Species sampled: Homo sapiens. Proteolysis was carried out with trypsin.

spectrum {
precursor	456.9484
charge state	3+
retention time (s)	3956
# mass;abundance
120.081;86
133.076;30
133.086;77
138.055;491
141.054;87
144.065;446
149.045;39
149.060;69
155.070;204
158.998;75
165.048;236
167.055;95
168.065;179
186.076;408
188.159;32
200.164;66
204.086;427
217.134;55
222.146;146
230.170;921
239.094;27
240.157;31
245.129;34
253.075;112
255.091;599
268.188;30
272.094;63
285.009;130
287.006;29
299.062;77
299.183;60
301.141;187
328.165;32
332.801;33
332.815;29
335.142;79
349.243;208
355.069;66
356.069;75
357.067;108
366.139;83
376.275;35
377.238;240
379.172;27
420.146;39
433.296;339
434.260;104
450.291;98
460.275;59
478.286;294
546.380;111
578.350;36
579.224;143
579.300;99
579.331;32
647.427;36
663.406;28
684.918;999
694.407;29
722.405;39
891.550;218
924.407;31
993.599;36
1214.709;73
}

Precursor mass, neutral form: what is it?
Subtract 1.00728 from the m/z and multiply the result by 3: 1367.823 Da.

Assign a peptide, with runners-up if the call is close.
[TMT6plex]-FTPFTLGK[TMT6plex] [confident]

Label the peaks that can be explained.
y1+: 376.275
y2+: 433.296
y3+: 546.380
y4+: 647.427
y6+: 891.550
b1+: 377.238
b2+: 478.286
b4+: 722.405
b2-H2O+: 460.275
a1+: 349.243
a2+: 450.291
a4+: 694.407
prec++: 684.918
F immonium: 120.081
cleaved tag: 230.170

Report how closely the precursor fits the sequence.
The calculated m/z equals 456.9479; accordingly, the error equals +1.1 ppm.

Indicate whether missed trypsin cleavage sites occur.
Missed sites: 0.

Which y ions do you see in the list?
y1, y2, y3, y4 and y6.

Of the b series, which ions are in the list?
b1, b2 and b4.